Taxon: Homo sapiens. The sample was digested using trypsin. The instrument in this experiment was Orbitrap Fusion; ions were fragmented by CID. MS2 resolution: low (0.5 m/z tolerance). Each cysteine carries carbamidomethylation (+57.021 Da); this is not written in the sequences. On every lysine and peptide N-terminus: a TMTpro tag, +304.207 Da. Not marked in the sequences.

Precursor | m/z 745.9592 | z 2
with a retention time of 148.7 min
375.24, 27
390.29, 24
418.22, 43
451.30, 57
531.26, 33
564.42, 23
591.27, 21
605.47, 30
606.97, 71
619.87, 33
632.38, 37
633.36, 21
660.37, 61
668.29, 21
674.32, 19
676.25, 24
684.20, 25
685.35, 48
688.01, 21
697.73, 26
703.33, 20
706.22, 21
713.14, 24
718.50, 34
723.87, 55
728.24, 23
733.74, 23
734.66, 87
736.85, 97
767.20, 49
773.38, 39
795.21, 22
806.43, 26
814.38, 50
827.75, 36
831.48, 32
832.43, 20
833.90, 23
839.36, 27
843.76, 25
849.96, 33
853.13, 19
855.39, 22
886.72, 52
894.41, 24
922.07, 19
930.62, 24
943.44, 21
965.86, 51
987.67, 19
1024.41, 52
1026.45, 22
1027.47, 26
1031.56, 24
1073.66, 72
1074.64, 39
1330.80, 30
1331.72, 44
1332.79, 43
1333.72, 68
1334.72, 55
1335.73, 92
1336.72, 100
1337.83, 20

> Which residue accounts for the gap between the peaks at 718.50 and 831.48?
For a gap of 112.98, the match is leucine or isoleucine (L/I), with residue mass 113.08.

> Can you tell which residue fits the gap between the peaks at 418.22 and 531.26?
The distance between the peaks is 113.04, which fits the residue mass of leucine or isoleucine (L/I), 113.08.

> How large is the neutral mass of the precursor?
Neutral mass: 1489.904 Da; formula: (m/z − 1.00728) × 2.

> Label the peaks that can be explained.
y3 +VTR: 375.24
y5 +TE: 605.47
y6 +L: 718.50
y7 +L: 831.48
y9 +LE: 1073.66
b1 +I: 418.22
b2 +L: 531.26
b3 +E: 660.37
b4 +L: 773.38
b5 +L: 886.72
b6 +T: 987.67
y8-NH3: 943.44
a1: 390.29
a3: 632.38
prec-H2O^2: 736.85
y7+i: 832.43
y9+i: 1074.64

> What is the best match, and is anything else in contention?
1. ILELLTEVTR 99%

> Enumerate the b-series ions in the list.
b1, b2, b3, b4, b5 and b6.

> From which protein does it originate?
Caspase-14 (CASP14, P31944), residues 202 to 211.

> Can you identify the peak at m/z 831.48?
Identity of m/z 831.48: y7 - the last 7 residues (LLTEVTR), charge 1+.

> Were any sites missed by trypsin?
Missed cleavages: none.